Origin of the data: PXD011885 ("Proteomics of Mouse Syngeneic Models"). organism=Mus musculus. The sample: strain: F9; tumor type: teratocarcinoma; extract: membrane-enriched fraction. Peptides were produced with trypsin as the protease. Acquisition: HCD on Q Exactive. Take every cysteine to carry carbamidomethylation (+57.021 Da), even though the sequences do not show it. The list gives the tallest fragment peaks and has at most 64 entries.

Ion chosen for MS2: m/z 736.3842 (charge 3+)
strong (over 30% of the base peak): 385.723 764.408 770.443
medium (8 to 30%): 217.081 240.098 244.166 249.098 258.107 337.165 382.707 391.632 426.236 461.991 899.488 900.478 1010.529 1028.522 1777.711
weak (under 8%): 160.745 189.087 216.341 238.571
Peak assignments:
770.443: y8
764.408: b7
385.723: y8++
899.488: y9
217.081: internal SE
426.236: internal PSAVA
249.098: b2-NH3
382.707: b7++
244.166: y2
337.165: b3
258.107: internal EQ
240.098: internal EQ-H2O
189.087: internal TS
Best match: QHALSLNVTSEQEPSAVATPK, 90%
PTMs: none | Elemental formula: C94H155N27O34 | Error: +3.5 ppm | Cleavages seen: 5 of 20 | Order not shown by the fragments: Q1-A3, L4-N7, V8-Q12, P14-T19, P20-K21